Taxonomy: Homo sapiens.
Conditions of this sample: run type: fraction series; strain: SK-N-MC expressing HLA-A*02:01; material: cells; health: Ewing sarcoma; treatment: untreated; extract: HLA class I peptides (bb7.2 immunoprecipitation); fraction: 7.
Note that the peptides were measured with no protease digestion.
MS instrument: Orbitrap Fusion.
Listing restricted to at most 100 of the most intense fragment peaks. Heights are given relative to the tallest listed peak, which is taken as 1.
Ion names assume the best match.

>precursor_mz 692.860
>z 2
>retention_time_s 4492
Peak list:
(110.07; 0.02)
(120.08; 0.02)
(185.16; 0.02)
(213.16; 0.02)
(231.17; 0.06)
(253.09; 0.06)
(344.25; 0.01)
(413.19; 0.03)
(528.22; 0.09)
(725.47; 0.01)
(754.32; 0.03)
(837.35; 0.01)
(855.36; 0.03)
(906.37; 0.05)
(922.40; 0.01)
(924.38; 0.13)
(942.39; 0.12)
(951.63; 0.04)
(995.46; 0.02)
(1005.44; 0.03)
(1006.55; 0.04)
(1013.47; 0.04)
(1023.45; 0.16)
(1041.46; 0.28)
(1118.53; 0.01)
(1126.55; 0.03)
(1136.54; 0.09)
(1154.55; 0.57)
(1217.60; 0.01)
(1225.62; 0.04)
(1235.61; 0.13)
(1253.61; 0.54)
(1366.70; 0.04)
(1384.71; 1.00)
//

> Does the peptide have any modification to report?
Negative.

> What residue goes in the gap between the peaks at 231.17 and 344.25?
Gap: 113.08 | Match: leucine or isoleucine (L/I) | Residue mass: 113.08

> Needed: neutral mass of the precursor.
Subtract 1.00728 from the m/z and multiply the result by 2: 1383.705 Da.

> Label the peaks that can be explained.
231.17 y2 +VL, 344.25 y3 +L, 413.19 b3 +FQH, 528.22 b4 +D, 754.32 b6 +PE, 855.36 b7 +T, 942.39 b8 +S, 1041.46 b9 +V, 1154.55 b10 +L, 1253.61 b11 +V, 213.16 y2-H2O, 837.35 b7-H2O, 924.38 b8-H2O, 1023.45 b9-H2O, 1136.54 b10-H2O, 1235.61 b11-H2O, 1013.47 a9, 1126.55 a10, 1225.62 a11, 1384.71 precursor, 253.09 internal HD, 110.07 imm(H), 120.08 imm(F)

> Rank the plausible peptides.
1) FQHDPETSVLVL (prob. 0.99)

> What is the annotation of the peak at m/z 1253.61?
That's b11 at m/z 1253.61, in other words the first 11 residues (FQHDPETSVLV), charge 1+.

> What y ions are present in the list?
y2 and y3.